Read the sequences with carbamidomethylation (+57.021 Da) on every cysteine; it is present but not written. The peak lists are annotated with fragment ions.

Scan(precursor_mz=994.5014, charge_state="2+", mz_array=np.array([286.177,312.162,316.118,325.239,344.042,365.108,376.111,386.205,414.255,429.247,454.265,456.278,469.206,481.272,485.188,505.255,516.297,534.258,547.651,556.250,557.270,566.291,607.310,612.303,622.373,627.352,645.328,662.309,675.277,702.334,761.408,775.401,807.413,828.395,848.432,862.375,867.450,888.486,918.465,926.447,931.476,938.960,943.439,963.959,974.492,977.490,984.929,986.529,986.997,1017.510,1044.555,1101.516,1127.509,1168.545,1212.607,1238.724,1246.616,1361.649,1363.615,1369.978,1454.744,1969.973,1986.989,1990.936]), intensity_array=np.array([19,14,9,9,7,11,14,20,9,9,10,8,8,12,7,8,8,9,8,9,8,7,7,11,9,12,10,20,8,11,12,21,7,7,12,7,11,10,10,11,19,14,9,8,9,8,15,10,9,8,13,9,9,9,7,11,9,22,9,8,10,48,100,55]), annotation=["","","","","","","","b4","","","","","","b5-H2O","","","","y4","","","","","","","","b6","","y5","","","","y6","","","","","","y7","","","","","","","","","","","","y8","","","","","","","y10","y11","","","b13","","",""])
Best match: LGSQLQDTQELLQEETR
Confidence: 99%
Lower-ranked matches: none in contention
Mods: none
Formula: C82H138N24O33
Share of listed intensity explained: 18%
Backbone bonds with an ion: 8 of 16
Protein match: Myosin-11 (Myh11, O08638)
Position in protein: 1313-1329
Organism: Mus musculus
Neutral mass: 1986.988 Da
Peptide ends: one end was not made by the enzyme
Order not shown by the fragments: L1-Q4, L5-Q6, T8-Q9, E14-R17

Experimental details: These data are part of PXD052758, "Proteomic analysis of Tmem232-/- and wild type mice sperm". Sample species: Mus musculus. The sample: material: sperm from caudal epididymis; time: 8 weeks old; multiplexed genotypes: Tmem232 knockout and wild type. The digestion used trypsin. Which instrument? timsTOF Pro. Fragment peaks have been charge-reduced to 1+ wherever their charge could be determined.